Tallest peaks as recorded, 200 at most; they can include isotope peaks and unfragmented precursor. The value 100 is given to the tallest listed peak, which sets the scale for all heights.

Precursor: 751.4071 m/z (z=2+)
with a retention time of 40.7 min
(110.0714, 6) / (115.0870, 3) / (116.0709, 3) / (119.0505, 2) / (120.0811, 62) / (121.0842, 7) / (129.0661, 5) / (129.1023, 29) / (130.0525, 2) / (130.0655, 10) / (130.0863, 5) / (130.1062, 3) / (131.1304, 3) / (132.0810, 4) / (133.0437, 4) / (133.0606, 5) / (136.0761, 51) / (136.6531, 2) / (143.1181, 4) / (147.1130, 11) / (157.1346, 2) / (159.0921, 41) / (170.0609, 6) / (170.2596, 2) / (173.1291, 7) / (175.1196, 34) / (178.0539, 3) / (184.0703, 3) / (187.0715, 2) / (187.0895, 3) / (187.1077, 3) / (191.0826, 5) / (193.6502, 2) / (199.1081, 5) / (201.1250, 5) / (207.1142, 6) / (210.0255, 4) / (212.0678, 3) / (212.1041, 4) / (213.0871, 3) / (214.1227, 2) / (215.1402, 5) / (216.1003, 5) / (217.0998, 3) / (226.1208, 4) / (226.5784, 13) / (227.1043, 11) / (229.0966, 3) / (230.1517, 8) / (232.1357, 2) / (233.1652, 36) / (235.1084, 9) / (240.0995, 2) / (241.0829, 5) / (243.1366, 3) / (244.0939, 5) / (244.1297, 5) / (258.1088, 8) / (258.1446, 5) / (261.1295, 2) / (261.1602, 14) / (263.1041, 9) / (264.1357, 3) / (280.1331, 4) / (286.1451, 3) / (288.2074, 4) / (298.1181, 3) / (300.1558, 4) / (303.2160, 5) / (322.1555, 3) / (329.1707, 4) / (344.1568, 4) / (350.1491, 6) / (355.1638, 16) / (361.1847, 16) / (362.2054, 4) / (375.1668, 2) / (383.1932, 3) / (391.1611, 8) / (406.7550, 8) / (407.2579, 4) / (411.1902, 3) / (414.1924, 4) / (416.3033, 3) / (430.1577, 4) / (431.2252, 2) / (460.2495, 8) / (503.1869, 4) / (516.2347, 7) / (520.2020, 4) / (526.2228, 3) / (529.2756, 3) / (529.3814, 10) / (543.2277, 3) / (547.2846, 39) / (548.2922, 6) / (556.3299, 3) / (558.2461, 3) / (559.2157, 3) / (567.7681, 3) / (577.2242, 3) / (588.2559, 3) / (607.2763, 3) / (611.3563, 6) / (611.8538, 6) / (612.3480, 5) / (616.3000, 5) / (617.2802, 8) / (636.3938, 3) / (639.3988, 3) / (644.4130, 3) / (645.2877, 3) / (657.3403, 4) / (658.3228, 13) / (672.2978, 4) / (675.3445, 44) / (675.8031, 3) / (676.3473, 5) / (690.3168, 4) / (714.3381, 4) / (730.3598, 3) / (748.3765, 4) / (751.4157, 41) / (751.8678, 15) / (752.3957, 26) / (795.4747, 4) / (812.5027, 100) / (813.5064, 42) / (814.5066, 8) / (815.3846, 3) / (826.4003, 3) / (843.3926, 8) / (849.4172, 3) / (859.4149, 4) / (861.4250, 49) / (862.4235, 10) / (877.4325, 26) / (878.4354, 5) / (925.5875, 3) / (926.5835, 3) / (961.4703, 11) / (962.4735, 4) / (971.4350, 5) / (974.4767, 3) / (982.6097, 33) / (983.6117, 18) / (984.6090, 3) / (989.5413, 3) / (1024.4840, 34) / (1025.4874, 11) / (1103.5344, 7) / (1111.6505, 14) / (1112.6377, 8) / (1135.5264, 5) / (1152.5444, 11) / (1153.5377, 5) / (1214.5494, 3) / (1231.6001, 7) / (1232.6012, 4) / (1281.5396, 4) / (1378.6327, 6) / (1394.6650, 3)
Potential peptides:
1. FDQEGLPADLIKR (secure, 99%)
Modified residues: none
Calculated mass: 1500.7936 Da
Precursor error: +4.0 ppm
Share of listed intensity explained: 30%
Cleavages seen: 10 of 12
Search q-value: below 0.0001
Residues the ladder does not order: F1-D2, P7-A8
Labelled peaks:
| m/z | ion |
|---|---|
| 120.0811 | Imm-F |
| 121.0842 | Imm-F M+1 |
| 175.1196 | y1 |
| 235.1084 | a2 |
| 263.1041 | b2 |
| 300.1558 | internal EGL |
| 303.2160 | y2 |
| 391.1611 | b3 |
| 406.7550 | y7(2+) |
| 407.2579 | y7(2+) M+1 |
| 416.3033 | y3 |
| 430.1577 | internal DQEG |
| 520.2020 | b4 |
| 529.3814 | y4 |
| 556.3299 | y10(2+) |
| 559.2157 | b5-H2O |
| 577.2242 | b5 |
| 611.3563 | y11-H2O(2+) |
| 611.8538 | y11-H2O(2+) M+1 |
| 644.4130 | y5 |
| 672.2978 | b6-H2O |
| 690.3168 | b6 |
| 795.4747 | y7-NH3 |
| 812.5027 | y7 |
| 813.5064 | y7 M+1 |
| 814.5066 | y7 M+2 |
| 925.5875 | y8 |
| 926.5835 | y8 M+1 |
| 982.6097 | y9 |
| 983.6117 | y9 M+1 |
| 984.6090 | y9 M+2 |
| 1111.6505 | y10 |
Probable second peptide in the scan: FITKEEEPEQYWQSVGER (3+, m/z 752.36): b2 261.1602, y3 361.1847, y5 547.2846, y6 675.3445, y7 861.4250, b7 877.4325, y8 1024.4840, b9 1103.5344, y9 1152.5444

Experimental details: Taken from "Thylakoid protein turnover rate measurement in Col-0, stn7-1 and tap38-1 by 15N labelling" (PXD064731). Material from Arabidopsis thaliana was analysed. Recorded for this sample: strain: Col-0; genotype: wild type; treatment: 15N metabolic labelling. The enzyme used for digestion was trypsin. The fragmentation method was HCD, and the measurements were made on Orbitrap Exploris 240.